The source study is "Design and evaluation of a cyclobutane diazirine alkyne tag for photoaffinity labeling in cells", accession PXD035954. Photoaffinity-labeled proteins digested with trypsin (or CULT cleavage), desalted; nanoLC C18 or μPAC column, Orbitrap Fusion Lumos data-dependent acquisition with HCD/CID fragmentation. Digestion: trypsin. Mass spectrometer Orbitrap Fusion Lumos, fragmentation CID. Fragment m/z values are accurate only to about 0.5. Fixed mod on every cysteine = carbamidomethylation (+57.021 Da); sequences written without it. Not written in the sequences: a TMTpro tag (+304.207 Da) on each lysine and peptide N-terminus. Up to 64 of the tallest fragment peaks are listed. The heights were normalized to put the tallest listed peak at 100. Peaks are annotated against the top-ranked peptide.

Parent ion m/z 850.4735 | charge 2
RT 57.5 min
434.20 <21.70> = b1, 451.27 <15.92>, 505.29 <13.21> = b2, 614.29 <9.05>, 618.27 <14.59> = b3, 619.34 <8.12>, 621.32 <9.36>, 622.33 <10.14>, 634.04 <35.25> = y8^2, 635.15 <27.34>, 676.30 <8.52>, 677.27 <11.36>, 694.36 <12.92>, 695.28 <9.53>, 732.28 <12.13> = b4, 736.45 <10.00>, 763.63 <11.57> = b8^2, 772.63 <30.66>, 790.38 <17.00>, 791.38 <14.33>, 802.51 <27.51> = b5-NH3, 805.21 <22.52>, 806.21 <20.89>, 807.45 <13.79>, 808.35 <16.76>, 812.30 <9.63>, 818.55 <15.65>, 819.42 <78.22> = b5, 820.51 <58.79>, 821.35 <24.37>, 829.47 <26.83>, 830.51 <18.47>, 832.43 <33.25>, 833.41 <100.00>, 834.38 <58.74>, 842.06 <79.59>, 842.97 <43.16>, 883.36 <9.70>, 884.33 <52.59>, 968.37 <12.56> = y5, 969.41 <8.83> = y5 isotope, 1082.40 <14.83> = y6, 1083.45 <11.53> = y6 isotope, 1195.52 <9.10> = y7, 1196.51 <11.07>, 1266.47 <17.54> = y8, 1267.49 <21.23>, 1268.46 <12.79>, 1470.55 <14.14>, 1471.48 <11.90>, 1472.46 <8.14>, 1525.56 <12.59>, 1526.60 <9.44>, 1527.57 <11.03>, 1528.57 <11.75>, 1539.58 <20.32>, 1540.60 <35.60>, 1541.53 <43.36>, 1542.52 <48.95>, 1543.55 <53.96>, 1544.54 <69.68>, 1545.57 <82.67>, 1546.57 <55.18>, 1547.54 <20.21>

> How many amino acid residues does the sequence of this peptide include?
A total of 9 residues.

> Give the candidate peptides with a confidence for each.
* EALNSCNKR	99%